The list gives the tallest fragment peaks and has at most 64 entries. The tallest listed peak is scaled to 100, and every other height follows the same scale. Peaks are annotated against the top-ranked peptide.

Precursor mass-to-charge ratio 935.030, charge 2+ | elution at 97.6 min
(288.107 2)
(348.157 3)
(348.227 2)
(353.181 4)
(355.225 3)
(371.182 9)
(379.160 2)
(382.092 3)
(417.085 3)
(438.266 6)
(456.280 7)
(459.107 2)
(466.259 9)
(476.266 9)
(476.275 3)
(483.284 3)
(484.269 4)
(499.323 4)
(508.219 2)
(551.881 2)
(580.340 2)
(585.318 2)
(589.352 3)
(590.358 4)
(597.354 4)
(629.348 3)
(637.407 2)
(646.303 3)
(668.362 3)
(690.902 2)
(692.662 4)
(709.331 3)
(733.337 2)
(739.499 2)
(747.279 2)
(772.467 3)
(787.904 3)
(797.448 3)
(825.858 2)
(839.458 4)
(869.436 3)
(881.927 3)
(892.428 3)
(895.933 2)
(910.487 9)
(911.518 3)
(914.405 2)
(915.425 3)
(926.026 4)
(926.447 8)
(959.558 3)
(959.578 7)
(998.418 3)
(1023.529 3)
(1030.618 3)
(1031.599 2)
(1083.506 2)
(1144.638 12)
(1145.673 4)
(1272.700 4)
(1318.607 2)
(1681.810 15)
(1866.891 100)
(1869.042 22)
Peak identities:
- b4-18, 353.181
- b4, 371.182
- a5, 456.280
- b5-18, 466.259
- y4, 476.275
- b5, 484.269
- y5, 589.352
- b6, 597.354
- b8, 839.458
- b9, 910.487
- parent-18^2, 926.026
- y9, 959.578
- y10, 1030.618
- y11, 1144.638
- y12, 1272.700
- parent, 1869.042
Likeliest peptide: EIGAILQNAGTVILELSK
Estimated confidence: 0.90
Formula: C83H145N21O27
Calculated monoisotopic mass: 1868.0619 Da
Matched intensity: 29%
Backbone bonds with an ion: 8 of 17
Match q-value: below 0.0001
Protein: Mediator of RNA polymerase II transcription subunit 11 (MED11, Q32L03)
Residues: 20-37
Organism: Bos taurus
Neutral mass: 1868.045 Da
Order not shown by the fragments: E1-A4, G10-I13, E15-K18

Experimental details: Source species: Bos taurus. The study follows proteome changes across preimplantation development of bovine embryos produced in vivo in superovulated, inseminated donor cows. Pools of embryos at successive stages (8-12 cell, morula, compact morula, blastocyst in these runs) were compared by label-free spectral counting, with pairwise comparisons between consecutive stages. Digestion: trypsin. The peptides were measured on timsTOF Pro.